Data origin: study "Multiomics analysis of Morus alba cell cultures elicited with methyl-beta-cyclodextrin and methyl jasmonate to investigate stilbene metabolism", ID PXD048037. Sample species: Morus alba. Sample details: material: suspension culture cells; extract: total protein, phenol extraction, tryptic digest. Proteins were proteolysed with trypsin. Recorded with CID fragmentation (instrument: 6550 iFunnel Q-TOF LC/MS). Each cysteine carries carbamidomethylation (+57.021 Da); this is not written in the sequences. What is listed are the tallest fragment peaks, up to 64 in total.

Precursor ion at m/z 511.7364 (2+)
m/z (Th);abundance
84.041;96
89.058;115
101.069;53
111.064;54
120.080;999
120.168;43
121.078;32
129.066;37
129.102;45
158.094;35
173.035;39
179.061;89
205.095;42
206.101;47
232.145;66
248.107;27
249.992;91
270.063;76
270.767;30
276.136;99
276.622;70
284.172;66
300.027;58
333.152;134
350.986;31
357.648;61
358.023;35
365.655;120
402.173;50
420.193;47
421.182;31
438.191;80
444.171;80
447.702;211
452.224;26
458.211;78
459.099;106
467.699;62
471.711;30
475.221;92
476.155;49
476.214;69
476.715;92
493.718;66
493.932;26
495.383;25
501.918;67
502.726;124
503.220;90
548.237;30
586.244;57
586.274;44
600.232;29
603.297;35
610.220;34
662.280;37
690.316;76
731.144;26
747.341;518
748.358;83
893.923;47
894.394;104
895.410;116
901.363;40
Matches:
1. QFGSQNGGVE, more likely than not
Ions assigned:
imm(F)	120.080
y8	747.341
b3	333.152
prec-H2O 2+	502.726
y9	894.394
b2	276.136
y5	475.221
prec-NH3 2+	503.220
y7	690.316
y6-NH3	586.244
a1	101.069
b4-H2O	402.173
b4	420.193
b6	662.280
b5	548.237